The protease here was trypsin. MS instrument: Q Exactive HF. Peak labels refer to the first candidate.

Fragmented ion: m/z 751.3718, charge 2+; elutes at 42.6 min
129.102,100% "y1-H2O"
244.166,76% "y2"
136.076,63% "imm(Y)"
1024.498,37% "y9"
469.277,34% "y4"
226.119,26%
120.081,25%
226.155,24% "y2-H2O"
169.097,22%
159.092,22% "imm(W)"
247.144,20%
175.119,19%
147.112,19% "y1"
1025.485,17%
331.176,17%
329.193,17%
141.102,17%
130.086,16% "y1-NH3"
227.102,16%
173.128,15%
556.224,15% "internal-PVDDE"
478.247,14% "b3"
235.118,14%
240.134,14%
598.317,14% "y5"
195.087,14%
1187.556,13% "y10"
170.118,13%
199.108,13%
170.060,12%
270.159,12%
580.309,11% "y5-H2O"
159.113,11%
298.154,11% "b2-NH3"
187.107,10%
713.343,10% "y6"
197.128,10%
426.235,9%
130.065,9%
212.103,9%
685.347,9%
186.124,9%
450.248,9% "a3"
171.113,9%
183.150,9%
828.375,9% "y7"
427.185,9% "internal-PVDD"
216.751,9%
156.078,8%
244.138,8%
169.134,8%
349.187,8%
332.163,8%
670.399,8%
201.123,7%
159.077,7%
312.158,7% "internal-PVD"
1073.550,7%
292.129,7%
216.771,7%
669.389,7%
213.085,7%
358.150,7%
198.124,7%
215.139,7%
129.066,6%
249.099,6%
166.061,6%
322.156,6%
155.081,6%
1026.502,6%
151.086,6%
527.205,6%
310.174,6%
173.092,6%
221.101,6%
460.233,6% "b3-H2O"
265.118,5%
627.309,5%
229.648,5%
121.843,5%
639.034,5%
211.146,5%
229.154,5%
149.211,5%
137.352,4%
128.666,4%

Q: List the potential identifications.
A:
* KWYPVDDEPQPK (high, 99%)

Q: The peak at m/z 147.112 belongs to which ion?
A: Identity of m/z 147.112: y1 - the last residue (K), charge 1+.

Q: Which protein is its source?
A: 60S ribosomal protein L6 (AFUA_1G11130, Q4WSZ2, Aspergillus fumigatus), residues 26 to 37 (shared; other genes: 1).

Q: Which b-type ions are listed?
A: b3.